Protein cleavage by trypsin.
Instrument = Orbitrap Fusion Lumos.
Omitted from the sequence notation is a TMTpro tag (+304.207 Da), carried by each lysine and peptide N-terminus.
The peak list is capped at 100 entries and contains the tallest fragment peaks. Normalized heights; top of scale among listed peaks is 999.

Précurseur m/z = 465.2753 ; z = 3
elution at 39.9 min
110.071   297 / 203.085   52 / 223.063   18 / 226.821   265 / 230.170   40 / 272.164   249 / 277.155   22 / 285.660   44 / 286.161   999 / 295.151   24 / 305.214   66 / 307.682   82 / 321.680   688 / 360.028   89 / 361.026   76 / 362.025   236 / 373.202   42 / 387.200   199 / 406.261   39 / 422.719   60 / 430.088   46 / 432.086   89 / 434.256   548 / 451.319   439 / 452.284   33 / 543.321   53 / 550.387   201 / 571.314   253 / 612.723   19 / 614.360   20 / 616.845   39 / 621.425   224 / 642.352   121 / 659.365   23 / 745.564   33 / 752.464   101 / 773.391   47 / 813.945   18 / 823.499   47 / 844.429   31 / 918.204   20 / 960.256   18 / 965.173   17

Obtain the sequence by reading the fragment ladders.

Precursor m/z = 465.2753, charge = 3+, neutral mass = 1392.804 Da.

y fragments, read from the C-terminus, starting with one water and one proton (19.018):
y1 451.319: +432.301 = K(+304.21)
y2 550.387: +99.068 = V
y3 621.425: +71.038 = A
y4 752.464: +131.039 = M
y5 823.499: +71.035 = A
Delta mass, final y ion to intact peptide (MH+): 570.31 = possibly E + H, after taking off the terminal +304.21 (order not shown)

b fragments, read from the N-terminus, starting with one proton (1.007):
b1 434.256: +433.249 = E with the terminal +304.21
b2 571.314: +137.058 = H
b3 642.352: +71.038 = A
b4 773.391: +131.039 = M
b5 844.429: +71.038 = A
How far from the last b ion to MH+ minus water? 531.37 = possibly K(+304.21) + V (order not shown)

For the matched peptide, EHAMAVK, the calculated mass is 1392.804 Da.

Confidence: very strong
Marked peaks: imm. H at 110.071, int. AM at 203.085, b2-H2O^2+ at 277.155, b2^2+ at 286.161, intact tag at 305.214, b3^2+ at 321.680, b4^2+ at 387.200, a1 at 406.261, b5^2+ at 422.719, b1 at 434.256, y1 at 451.319, a2 at 543.321, y2 at 550.387, b2 at 571.314, a3 at 614.360, y3 at 621.425, b3 at 642.352, y4 at 752.464, b4 at 773.391, y5 at 823.499, b5 at 844.429